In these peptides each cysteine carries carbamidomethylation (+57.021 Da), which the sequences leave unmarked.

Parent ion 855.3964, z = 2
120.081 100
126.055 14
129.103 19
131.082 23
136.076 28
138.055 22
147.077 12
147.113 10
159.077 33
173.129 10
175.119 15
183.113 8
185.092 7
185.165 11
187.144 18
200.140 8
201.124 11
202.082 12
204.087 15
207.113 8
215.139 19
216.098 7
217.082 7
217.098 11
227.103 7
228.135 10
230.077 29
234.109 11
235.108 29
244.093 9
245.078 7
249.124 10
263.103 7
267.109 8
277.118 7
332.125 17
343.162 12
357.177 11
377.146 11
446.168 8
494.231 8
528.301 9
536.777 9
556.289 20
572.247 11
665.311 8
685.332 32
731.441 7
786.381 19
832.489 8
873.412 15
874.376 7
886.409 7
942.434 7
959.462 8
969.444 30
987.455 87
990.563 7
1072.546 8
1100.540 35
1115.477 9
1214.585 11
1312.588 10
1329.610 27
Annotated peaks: 147.077 = y2, 234.109 = y3, 215.139 = b2, 556.289 = b5, 685.332 = b6, 786.381 = b7, 873.412 = b8, 987.455 = b9, 494.231 = b9 2+, 1100.540 = b10, 1214.585 = b11, 1329.610 = b12, 665.311 = b12 2+, 216.098 = y3-H2O, 969.444 = b9-H2O, 1312.588 = b12-NH3, 187.144 = a2, 959.462 = a9, 1072.546 = a10, 131.082 = int. TG-CO, 159.077 = int. TG, 200.140 = int. NI-CO, 202.082 = int. SN, 207.113 = int. FS-CO, 217.098 = int. FS-H2O, 228.135 = int. NI, 230.077 = int. ND, 235.108 = int. FS, 263.103 = int. DF, 267.109 = int. HE, 343.162 = int. IND, 377.146 = int. NDF, 120.081 = imm. F
Best match: LTGFHETSNINDFSAG - very strong, 99%
Error: +5.2 ppm; Share of listed intensity explained: 67%; Backbone bonds with an ion: 11 of 15; Peptide ends: one end was not made by the enzyme

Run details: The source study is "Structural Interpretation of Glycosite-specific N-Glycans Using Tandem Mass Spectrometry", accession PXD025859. The proteins were cleaved with trypsin. Fragment spectra were generated by HCD and measured on Orbitrap Fusion Lumos.